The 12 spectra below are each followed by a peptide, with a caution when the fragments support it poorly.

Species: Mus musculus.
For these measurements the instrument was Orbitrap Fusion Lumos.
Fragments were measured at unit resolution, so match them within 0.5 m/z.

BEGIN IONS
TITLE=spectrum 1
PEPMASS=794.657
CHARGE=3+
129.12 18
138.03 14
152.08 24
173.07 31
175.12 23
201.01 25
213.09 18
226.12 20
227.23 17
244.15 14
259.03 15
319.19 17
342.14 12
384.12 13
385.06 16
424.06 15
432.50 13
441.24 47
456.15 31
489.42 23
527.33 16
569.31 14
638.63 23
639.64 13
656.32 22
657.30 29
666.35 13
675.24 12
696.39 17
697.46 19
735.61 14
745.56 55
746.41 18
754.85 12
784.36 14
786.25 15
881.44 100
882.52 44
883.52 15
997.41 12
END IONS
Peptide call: no confident match

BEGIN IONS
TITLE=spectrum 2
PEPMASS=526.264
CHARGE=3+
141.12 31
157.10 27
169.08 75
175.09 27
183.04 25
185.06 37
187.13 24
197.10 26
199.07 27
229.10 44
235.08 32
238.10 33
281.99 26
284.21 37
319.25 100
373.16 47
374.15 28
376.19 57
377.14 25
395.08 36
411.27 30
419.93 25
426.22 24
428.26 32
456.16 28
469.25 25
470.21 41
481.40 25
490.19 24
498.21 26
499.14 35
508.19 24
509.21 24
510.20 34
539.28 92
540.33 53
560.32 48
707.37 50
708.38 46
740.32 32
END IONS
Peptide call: IDFIPVSPAPS[Phospho]PTR (98%)
Intensity explained: 30%
Interpreted peaks: 157.10 y1-H2O, 175.09 y1, 187.13 y3(2+), 229.10 b2, 319.25 y5(2+), 373.16 y3, 376.19 b3, 426.22 b8-H2O(2+), 539.28 y5-H3PO4

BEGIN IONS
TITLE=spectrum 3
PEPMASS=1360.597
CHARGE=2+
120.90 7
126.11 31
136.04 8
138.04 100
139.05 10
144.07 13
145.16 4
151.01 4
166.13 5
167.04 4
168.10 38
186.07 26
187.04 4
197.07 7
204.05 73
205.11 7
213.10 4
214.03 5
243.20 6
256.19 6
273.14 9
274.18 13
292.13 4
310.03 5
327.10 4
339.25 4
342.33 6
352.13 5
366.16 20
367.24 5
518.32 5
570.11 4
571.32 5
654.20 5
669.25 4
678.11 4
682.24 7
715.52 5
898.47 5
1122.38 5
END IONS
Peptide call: no reliable match

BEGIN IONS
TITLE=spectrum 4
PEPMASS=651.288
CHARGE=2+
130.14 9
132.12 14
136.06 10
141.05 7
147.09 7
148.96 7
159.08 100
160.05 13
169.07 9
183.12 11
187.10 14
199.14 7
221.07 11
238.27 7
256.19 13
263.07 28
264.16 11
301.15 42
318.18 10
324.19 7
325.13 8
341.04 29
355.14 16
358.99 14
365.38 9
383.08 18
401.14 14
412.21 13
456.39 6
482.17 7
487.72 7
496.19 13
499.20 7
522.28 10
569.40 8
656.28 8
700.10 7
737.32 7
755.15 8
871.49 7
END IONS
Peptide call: not identified

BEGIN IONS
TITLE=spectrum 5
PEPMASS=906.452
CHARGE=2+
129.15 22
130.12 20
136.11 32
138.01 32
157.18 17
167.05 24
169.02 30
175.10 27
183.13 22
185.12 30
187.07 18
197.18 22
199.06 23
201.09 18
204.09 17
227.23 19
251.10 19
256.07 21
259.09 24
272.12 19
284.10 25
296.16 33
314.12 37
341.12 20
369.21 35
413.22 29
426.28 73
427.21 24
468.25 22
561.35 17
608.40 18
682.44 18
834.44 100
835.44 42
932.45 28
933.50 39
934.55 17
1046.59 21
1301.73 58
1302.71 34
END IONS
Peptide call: VPSEPSALVPELS[Phospho]PGPR (99%)
Intensity explained: 56%
Interpreted peaks: 157.18 y1-H2O, 169.02 a2, 175.10 y1, 197.18 b2, 256.07 a3, 272.12 y2, 284.10 b3, 413.22 b4, 426.28 y4, 427.21 y4 isotope, 608.40 y6-H3PO4, 834.44 y8-H3PO4, 835.44 y7, 932.45 y8, 933.50 y9-H3PO4, 934.55 y9-H3PO4 isotope, 1046.59 y10-H3PO4, 1301.73 y13-H3PO4, 1302.71 y12

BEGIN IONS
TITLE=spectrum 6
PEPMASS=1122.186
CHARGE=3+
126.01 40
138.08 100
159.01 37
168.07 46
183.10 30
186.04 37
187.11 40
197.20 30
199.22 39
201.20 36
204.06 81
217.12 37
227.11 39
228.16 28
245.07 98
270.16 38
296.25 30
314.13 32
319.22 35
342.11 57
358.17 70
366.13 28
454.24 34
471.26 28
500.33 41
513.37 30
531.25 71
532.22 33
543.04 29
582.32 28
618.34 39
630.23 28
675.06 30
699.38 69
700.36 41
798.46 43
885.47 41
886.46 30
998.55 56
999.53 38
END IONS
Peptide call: no reliable match

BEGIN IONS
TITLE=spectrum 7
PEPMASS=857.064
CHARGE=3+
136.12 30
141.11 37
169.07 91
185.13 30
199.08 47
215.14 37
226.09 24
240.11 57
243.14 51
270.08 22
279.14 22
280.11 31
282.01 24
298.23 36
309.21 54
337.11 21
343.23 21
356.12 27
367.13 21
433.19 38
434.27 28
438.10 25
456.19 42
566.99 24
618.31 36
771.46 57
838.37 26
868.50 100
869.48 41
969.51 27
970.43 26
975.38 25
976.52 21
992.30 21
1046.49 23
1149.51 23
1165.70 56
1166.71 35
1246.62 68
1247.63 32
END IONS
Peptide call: unidentified

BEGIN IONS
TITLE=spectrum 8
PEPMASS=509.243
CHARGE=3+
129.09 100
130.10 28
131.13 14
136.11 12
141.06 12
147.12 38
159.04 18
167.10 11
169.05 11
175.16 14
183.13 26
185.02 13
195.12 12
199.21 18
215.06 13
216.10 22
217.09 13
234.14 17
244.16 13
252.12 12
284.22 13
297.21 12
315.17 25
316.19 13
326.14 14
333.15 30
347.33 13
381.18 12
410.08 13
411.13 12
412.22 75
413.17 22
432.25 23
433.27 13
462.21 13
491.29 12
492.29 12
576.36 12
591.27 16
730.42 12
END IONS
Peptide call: unidentified

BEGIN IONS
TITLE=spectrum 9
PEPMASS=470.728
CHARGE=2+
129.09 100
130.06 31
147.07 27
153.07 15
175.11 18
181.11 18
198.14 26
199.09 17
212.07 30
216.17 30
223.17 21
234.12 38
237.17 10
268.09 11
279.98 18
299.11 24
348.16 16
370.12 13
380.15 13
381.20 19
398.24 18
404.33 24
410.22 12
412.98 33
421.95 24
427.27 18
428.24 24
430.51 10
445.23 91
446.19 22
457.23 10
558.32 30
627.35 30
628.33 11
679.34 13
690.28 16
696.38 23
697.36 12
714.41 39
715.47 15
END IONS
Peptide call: KSS[Phospho]LPNSK (70%); alternatively KS[Phospho]SLPNSK (30%)
Interpreted peaks (top candidate): 129.09 y1-H2O, 147.07 y1, 198.14 b2-H2O, 216.17 b2, 223.17 y4(2+), 234.12 y2, 348.16 y3, 398.24 b4-H3PO4, 421.95 prec-H3PO4(2+), 427.27 y4-H2O, 428.24 y4-NH3, 445.23 y4, 446.19 y4 isotope, 558.32 y5, 627.35 y6-H3PO4, 628.33 y6-H3PO4 isotope, 679.34 a6, 690.28 b6-NH3, 696.38 b7-H3PO4, 697.36 b7-H3PO4 isotope, 714.41 y7-H3PO4, 715.47 y7-H3PO4 isotope

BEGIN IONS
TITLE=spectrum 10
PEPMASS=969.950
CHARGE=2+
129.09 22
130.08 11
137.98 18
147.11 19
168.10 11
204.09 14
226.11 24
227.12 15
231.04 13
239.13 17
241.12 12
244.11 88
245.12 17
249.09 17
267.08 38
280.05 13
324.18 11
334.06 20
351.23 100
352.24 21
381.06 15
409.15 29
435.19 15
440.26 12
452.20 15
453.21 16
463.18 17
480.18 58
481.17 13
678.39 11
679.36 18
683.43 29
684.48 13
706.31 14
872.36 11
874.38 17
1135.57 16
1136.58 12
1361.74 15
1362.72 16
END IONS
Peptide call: VNHEPEPASGAS[Phospho]PGATIPK (50%); alternatively VNHEPEPAS[Phospho]GASPGATIPK (45%)
Interpreted peaks (top candidate): 129.09 y1-H2O, 147.11 y1, 226.11 y2-H2O, 244.11 y2, 334.06 b3-NH3, 351.23 b3, 352.24 b3 isotope, 440.26 y4-H2O, 452.20 a4, 463.18 b4-NH3, 480.18 b4, 481.17 b4 isotope, 678.39 a6, 683.43 y7, 684.48 y7 isotope, 706.31 b6, 874.38 b8, 1135.57 y13-H3PO4, 1136.58 y12, 1361.74 y15-H3PO4, 1362.72 y14

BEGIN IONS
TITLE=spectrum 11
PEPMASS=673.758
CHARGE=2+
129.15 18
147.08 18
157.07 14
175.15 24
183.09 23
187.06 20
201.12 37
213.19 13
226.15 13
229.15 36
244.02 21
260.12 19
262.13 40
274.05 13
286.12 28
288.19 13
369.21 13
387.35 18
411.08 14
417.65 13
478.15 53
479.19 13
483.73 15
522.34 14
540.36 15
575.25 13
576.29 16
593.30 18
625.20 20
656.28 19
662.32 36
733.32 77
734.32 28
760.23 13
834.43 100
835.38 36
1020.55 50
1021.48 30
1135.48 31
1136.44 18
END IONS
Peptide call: LDGETAS[Phospho]DSESR (95%)
Intensity explained: 74%
Interpreted peaks: 157.07 y1-H2O, 175.15 y1, 201.12 a2, 229.15 b2, 262.13 y2, 286.12 b3, 417.65 y8-H3PO4(2+), 478.15 y4, 479.19 y4 isotope, 522.34 y9-H2O(2+), 575.25 y5-H2O, 576.29 y5-NH3, 593.30 y5, 656.28 b7-H3PO4, 662.32 y6-H3PO4, 733.32 y7-H3PO4, 734.32 y7-H3PO4 isotope, 760.23 y6, 834.43 y8-H3PO4, 835.38 y8-H3PO4 isotope, 1020.55 y10-H3PO4, 1021.48 y10-H3PO4 isotope, 1135.48 y11-H3PO4, 1136.44 y11-H3PO4 isotope

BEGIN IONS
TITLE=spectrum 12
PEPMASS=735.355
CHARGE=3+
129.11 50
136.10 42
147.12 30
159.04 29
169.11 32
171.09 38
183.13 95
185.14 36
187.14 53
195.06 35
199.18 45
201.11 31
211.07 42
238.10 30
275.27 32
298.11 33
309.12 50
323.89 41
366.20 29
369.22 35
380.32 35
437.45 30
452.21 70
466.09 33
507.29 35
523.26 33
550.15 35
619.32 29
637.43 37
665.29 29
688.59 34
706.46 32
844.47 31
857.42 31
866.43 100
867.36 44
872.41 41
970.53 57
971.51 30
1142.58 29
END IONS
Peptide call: not identified